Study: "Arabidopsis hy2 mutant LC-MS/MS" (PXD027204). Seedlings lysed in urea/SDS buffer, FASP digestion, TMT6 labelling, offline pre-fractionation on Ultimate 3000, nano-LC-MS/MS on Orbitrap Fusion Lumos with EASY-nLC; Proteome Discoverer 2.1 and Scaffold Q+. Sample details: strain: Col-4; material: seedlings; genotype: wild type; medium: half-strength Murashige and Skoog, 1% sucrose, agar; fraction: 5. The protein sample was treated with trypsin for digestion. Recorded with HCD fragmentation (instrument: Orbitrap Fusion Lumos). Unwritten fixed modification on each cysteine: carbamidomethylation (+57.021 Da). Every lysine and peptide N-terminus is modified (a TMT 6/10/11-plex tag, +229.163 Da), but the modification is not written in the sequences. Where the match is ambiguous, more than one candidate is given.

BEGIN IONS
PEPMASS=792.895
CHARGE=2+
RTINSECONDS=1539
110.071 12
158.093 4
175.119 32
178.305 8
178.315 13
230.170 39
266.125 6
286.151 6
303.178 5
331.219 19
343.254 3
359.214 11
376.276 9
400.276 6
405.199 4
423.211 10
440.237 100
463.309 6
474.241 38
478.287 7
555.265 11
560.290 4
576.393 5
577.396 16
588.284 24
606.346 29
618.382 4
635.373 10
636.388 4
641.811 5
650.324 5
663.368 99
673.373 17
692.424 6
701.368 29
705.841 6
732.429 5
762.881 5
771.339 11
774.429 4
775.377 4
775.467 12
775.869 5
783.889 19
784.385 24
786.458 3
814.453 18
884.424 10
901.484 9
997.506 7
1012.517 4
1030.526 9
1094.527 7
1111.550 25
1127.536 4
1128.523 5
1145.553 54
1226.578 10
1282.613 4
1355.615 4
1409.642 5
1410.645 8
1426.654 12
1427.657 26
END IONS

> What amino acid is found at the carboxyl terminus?
R, arginine.

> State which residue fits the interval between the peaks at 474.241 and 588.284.
Observed 114.043, residue mass 114.043, matched to asparagine (N).

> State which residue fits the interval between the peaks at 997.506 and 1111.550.
Peak-to-peak difference 114.044; matches asparagine (N), residue mass 114.043.

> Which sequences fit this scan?
EDNIISEDHQR
ID confidence: 99%

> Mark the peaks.
mz,ion
175.119,y1
303.178,y2
440.237,y3
555.265,y4
771.339,y6
884.424,y7
997.506,y8
1111.550,y9
1226.578,y10
359.214,b1
474.241,b2
588.284,b3
701.368,b4
814.453,b5
901.484,b6
1030.526,b7
1145.553,b8
1282.613,b9
641.811,b9²⁺
705.841,b10²⁺
158.093,y1-NH3
286.151,y2-NH3
423.211,y3-NH3
1094.527,y9-NH3
1012.517,b7-H2O
1127.536,b8-H2O
1128.523,b8-NH3
331.219,a1
560.290,a3
673.373,a4
786.458,a5
783.889,p-H2O²⁺
784.385,p-NH3²⁺
266.125,int HQ
110.071,Imm-H
230.170,cleaved tag

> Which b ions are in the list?
b1, b2, b3, b4, b5, b6, b7, b8, b9 and b10.

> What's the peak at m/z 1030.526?
m/z 1030.526 is assigned as b7, that is, the first 7 residues (EDNIISE), charge 1+.